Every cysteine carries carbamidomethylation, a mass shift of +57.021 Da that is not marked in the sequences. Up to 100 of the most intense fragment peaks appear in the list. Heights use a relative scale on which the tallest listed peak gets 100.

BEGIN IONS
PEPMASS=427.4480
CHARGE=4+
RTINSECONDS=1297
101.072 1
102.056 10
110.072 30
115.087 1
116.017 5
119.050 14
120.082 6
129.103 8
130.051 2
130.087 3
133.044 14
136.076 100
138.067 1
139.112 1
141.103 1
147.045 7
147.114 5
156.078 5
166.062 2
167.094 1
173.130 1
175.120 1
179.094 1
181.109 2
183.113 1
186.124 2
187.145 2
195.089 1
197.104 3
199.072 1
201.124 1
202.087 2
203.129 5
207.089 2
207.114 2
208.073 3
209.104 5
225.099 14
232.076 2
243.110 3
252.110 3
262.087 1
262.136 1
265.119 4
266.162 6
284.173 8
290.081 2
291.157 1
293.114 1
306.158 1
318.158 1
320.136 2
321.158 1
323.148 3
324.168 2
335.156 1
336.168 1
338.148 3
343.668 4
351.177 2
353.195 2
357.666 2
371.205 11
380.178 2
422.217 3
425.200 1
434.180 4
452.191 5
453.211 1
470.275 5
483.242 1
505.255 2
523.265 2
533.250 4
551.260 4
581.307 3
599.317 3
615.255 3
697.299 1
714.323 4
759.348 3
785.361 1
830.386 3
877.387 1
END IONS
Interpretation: YEAHNVYACEVSHK [high]
Elemental formula: C74H107N21O24S; Precursor error: +6.5 ppm; Explained intensity: 73%; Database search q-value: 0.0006; Neutral mass: 1705.763 Da
Assignments: E immonium = 102.06, H immonium = 110.07, y(1)-H2O+ = 129.10, y(1)-NH3+ = 130.09, C(cam) immonium = 133.04, Y immonium = 136.08, y(1)+ = 147.11, internal AH-CO = 181.11, internal SH-CO = 197.10, internal SH-H2O = 207.09, internal AH = 209.10, internal SH = 225.10, internal AC = 232.08, internal HN = 252.11, internal CE-CO = 262.09, a(2)+ = 265.12, y(2)-H2O+ = 266.16, y(2)+ = 284.17, internal CE = 290.08, y(5)-H2O++ = 291.16, b(2)+ = 293.11, internal VSH-H2O = 306.16, internal EAH-H2O = 320.14, internal AHN = 323.15, internal VSH = 324.17, internal EAH = 338.15, internal HNV = 351.18, y(3)-H2O+ = 353.20, b(6)++ = 357.67, y(3)+ = 371.21, y(6)++ = 380.18, internal AHNV = 422.22, internal EAHN = 452.19, internal EVSH = 453.21, y(4)+ = 470.28, y(5)-H2O+ = 581.31, y(5)+ = 599.32, b(5)+ = 615.26, b(6)-NH3+ = 697.30, b(6)+ = 714.32, y(6)+ = 759.35, y(7)+ = 830.39, b(7)+ = 877.39

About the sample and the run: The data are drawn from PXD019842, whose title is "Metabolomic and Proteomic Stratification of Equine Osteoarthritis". Source organism: Equus caballus. Experimental condition: material: synovial fluid; extract: native (no depletion). Protease used: trypsin. Source instrument: Q Exactive.